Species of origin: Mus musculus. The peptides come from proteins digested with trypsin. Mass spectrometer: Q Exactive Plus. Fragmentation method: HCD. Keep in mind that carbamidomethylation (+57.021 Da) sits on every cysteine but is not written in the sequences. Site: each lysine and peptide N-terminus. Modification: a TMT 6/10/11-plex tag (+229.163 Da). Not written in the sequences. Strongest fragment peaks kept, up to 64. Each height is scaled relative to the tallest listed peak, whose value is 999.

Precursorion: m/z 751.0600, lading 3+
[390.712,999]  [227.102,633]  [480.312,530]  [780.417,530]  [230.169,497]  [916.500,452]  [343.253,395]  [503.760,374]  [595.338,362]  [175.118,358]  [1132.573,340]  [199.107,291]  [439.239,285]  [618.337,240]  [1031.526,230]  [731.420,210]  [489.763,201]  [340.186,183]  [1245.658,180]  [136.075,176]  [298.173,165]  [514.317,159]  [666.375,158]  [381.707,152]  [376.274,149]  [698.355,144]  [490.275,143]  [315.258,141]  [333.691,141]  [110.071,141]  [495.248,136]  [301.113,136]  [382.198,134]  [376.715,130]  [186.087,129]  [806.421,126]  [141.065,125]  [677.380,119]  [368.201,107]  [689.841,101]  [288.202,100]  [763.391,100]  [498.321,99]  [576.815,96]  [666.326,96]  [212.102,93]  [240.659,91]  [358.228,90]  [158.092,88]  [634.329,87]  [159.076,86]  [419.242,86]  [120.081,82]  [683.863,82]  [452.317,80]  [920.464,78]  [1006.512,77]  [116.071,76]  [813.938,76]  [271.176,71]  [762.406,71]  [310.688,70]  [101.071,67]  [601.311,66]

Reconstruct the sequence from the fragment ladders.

The neutral mass is 2250.158 Da for the 3+ precursor at m/z 751.0600.

The y series goes from the C-terminus, and its starting value is water plus a proton (19.018):
y1 175.118: +156.100 = R
y2 288.202: +113.084 = L/I
y3 419.242: +131.040 = M
y4 490.275: +71.033 = A
y5 618.337: +128.062 = Q
y6 731.420: +113.083 = L/I
y8 916.500: +185.080 = tentatively A + N, or G + Q, order unknown
y9 1031.526: +115.026 = D
y10 1132.573: +101.047 = T
y11 1245.658: +113.085 = L/I
What remains between the final y ion and the whole peptide (MH+)? 1005.51 = residues left unassigned

We read the b series from the N-terminus, starting from a proton (1.007):
b1 343.253: +342.246 = L/I with the terminal +229.16
b2 480.312: +137.059 = H
b3 595.338: +115.026 = possibly D
b4 666.375: +71.037 = A
b5 780.417: +114.042 = N
b7 1006.512: +226.095 = tentatively E + P, order unknown

These singly charged ions give only part of the sequence: LH{115.026}AN{226.095}LTD{185.080}LQAMLR. Each L may be isoleucine.

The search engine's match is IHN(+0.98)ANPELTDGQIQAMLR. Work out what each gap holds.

- N(+0.98): calculated 115.027, observed 115.026
- PE: calculated 226.095, observed 226.095
- GQ: calculated 185.080, observed 185.080
Total: 2250.163 Da calculated, 2250.158 Da from the precursor.

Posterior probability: 0.99
Marked peaks: 101.071 -> imm(Q), 110.071 -> imm(H), 158.092 -> y1-NH3, 175.118 -> y1, 186.087 -> int. AN, 199.107 -> int. PE-CO, 212.102 -> int. NP, 227.102 -> int. PE, 230.169 -> whole tag, 240.659 -> b2^2, 271.176 -> y2-NH3, 288.202 -> y2, 298.173 -> b3^2, 301.113 -> int. N(+0.98)AN, 315.258 -> a1, 333.691 -> b4^2, 340.186 -> int. PEL, 343.253 -> b1, 381.707 -> b5-H2O^2, 382.198 -> b5-NH3^2, 390.712 -> b5^2, 419.242 -> y3, 439.239 -> b6^2, 452.317 -> a2, 480.312 -> b2, 490.275 -> y4, 495.248 -> b7-NH3^2, 503.760 -> b7^2, 595.338 -> b3, 601.311 -> y5-NH3, 618.337 -> y5, 666.375 -> b4, 731.420 -> y6, 762.406 -> b5-H2O, 763.391 -> b5-NH3, 780.417 -> b5, 916.500 -> y8, 1006.512 -> b7, 1031.526 -> y9, 1132.573 -> y10, 1245.658 -> y11